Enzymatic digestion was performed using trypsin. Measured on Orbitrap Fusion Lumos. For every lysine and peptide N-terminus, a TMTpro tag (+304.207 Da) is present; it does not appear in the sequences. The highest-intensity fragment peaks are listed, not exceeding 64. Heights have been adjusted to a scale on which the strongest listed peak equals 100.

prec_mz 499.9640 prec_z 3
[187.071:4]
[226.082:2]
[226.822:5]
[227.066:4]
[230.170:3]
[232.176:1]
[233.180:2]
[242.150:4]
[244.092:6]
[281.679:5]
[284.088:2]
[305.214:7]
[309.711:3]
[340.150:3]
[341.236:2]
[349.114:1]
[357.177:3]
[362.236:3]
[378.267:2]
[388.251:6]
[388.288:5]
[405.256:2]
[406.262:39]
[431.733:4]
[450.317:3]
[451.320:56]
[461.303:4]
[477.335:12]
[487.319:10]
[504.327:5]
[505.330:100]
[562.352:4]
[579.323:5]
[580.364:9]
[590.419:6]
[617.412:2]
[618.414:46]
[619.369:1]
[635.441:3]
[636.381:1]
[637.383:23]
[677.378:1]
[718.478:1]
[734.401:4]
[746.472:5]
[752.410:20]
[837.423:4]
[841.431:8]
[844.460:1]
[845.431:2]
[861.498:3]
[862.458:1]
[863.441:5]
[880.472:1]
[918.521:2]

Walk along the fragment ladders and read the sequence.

The neutral mass is 1496.870 Da for the 3+ precursor at m/z 499.9640.

y ions: C-terminus first, starting mass water plus a proton (19.018):
y1 451.320: +432.302 = K(+304.21)
y2 580.364: +129.044 = E
y3 637.383: +57.019 = G
y4 752.410: +115.027 = D
y5 880.472: +128.062 = Q
Between the last y ion and the whole peptide (MH+): 617.41 = a gap, not read here

b ions in order from the N-terminus, measured from a proton (1.007):
b1 406.262: +405.255 = T with the terminal +304.21
b2 505.330: +99.068 = V
b3 618.414: +113.084 = L/I
b4 746.472: +128.058 = Q
b5 861.498: +115.026 = D
b6 918.521: +57.023 = G
From the last b ion to the whole peptide (MH+ - H2O): 561.35 = a gap that fits E + K(+304.21) (order open)

The assignment is TVLQDGEK, and calculation gives its mass as 1496.870 Da. The masses do not tell L from I, so that choice is not read from the ladders.

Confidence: very high
Labelled peaks: y1 at 451.32 | y2 at 580.36 | y3 at 637.38 | y4 at 752.41 | y5 at 880.47 | b1 at 406.26 | b2 at 505.33 | b3 at 618.41 | b4 at 746.47 | b5 at 861.50 | b6 at 918.52 | y2-H2O at 562.35 | y2-H2O++ at 281.68 | y3-H2O at 619.37 | y4-H2O at 734.40 | y5-H2O at 862.46 | y5-NH3 at 863.44 | y5-H2O++ at 431.73 | b2-H2O at 487.32 | a1 at 378.27 | a2 at 477.34 | a3 at 590.42 | a4 at 718.48 | internal GE at 187.07 | internal LQ at 242.15 | internal QD at 244.09 | internal LQD at 357.18 | whole tag at 305.21